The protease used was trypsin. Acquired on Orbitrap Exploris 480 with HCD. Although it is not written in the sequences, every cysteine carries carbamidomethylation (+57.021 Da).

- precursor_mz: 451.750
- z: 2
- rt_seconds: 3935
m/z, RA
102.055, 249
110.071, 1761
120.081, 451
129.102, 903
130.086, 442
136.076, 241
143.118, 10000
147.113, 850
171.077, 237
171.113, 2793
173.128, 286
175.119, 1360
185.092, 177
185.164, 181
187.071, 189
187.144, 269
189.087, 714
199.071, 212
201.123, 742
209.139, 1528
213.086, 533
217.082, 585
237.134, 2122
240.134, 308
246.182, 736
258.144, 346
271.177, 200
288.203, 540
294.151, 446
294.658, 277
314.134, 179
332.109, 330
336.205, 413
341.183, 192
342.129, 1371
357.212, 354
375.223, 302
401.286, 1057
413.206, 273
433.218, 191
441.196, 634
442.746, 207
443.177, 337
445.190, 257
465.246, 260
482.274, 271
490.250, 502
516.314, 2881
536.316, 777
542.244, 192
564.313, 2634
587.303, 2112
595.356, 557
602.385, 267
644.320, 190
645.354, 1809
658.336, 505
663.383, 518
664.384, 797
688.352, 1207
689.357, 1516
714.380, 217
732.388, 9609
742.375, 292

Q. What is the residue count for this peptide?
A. Residues: 8.

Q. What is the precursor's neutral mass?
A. 901.485 Da = 2 × (m/z − 1.00728).

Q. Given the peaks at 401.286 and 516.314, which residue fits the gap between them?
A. The gap is 115.028, which matches aspartate (D), residue mass 115.027.

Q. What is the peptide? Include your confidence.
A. GLSEDIIR - confident

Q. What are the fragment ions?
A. 143.118 a(2) | 732.388 y(6) | 516.314 y(4) | 171.113 b(2) | 645.354 y(5) | 175.119 y(1) | 401.286 y(3) | 201.123 internal-LS | 189.087 internal-SE-CO | 217.082 internal-SE | 288.203 y(2) | 258.144 b(3) | 332.109 internal-SED | 240.134 b(3)-H2O | 173.128 internal-LS-CO | 445.190 internal-LSED | 102.055 immonium E | 714.380 y(6)-H2O | 199.071 internal-SE-H2O | 442.746 p-H2O²⁺ | 271.177 y(2)-NH3
Further peaks fit a co-eluting peptide: HVVDIVTPDEVK, 3+, precursor 450.91. Ions: 147.113 y(1) | 237.134 b(2) | 246.182 y(2) | 336.205 b(3) | 375.223 y(3) | 490.250 y(4) | 564.313 b(5) | 587.303 y(5) | 663.383 b(6) | 688.352 y(6)